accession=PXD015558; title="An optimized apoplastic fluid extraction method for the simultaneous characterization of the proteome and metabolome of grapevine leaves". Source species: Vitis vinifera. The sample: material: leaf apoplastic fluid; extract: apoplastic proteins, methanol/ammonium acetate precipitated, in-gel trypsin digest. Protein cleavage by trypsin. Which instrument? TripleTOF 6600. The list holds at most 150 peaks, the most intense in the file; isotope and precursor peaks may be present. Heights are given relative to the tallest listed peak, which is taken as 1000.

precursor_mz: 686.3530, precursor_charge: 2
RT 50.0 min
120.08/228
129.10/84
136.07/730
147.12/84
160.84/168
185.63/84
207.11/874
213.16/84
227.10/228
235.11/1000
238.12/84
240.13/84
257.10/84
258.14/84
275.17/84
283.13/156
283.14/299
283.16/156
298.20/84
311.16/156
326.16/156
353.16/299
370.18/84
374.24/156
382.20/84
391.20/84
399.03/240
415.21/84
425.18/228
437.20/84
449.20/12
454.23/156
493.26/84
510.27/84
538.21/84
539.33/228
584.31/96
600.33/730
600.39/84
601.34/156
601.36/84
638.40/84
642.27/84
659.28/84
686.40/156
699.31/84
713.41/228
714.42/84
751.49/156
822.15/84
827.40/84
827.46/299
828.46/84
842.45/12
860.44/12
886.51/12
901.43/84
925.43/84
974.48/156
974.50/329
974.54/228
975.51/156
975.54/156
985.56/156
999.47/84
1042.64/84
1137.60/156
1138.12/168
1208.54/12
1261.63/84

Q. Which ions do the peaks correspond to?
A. imm(F) (120.08), imm(Y) (136.07), y1 (147.12), a2 (207.11), b2 (235.11), y2-NH3 (258.14), y2 (275.17), a3 (370.18), y3 (374.24), internal YFN (425.18), internal NLPE (454.23), y5 (600.33), y5 iso1 (601.34), b5-NH3 (642.27), b5 (659.28), y6 (713.41), y6 iso1 (714.42), y7 (827.46), y7 iso1 (828.46), y8 (974.54), y8 iso1 (975.54), y9 (1137.60), b10-NH3 (1208.54)

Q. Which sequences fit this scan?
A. SFYFNLPEVQK [high, 99%]

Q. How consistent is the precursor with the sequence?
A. Calculation gives m/z 686.3508, hence an error of +3.2 ppm.

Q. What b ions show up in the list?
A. b2 and b5.

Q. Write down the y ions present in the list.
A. y1, y2, y3, y5, y6, y7, y8 and y9.

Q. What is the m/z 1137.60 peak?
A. m/z 1137.60: y9, the last 9 residues (YFNLPEVQK), charge 1+.